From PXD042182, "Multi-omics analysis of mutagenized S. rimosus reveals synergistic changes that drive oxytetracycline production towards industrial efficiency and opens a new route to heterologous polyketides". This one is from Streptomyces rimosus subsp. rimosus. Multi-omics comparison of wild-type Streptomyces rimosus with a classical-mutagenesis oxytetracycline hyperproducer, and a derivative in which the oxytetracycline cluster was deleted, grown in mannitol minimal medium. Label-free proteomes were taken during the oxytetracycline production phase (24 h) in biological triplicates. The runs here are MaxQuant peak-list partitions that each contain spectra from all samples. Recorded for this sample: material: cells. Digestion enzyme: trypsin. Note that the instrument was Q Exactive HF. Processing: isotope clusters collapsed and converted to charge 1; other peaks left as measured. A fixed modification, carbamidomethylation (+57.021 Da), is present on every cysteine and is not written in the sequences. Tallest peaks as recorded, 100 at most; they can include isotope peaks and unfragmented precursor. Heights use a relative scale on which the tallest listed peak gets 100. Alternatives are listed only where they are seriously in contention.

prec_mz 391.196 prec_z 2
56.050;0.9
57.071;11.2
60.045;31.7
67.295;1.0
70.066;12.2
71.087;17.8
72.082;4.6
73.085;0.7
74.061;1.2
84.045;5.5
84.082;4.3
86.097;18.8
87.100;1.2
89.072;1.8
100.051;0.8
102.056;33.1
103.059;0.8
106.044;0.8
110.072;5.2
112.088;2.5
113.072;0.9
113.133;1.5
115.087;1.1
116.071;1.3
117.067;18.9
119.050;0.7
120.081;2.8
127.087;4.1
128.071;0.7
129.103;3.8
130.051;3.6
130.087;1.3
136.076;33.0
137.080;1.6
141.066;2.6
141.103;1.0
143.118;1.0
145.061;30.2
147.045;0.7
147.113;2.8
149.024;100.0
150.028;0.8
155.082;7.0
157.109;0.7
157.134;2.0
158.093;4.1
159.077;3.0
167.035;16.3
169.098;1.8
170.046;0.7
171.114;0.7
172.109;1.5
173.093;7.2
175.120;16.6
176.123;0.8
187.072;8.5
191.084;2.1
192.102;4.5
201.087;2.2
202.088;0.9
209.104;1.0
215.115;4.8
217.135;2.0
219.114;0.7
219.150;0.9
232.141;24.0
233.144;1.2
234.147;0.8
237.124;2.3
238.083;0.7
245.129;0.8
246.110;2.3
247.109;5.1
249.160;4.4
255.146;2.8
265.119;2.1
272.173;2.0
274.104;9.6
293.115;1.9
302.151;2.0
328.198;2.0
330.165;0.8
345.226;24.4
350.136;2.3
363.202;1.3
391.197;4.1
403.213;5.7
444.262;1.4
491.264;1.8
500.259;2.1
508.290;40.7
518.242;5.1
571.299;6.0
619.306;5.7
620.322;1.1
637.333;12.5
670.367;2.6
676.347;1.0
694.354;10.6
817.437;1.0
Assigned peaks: a1 at 60.045, imm(E-H2O) at 84.045, imm(L/I) at 86.097, imm(L/I) M+1 at 87.100, imm(E) at 102.056, imm(E) M+1 at 103.059, imm(R-NH3) at 112.088, a2 at 117.067, imm(Y) at 136.076, imm(Y) M+1 at 137.080, int. LG-CO at 143.118, b2 at 145.061, y1-H2O at 157.109, y1-NH3 at 158.093, int. GE-CO at 159.077, int. LG at 171.114, y1 at 175.120, y1 M+1 at 176.123, int. GE at 187.072, y2-NH3 at 215.115, y2 at 232.141, y2 M+1 at 233.144, a3 at 246.110, int. EY-CO at 265.119, b3 at 274.104, int. EY at 293.115, y3-NH3 at 328.198, y3 at 345.226, int. GEY at 350.136, p^2+ at 391.197, y4-NH3 at 491.264, y4 at 508.290, y5 at 637.333, y6-H2O at 676.347, y6 at 694.354
Peptide call: SGEYLGR
ID confidence: 99%
Calculated mass: 780.3766 Da
Share of listed intensity explained: 55%
Protein: Elongation factor P (efp, A0ABY3ZBT2)
Taxon: Streptomyces rimosus
Residues whose order the peaks leave open: none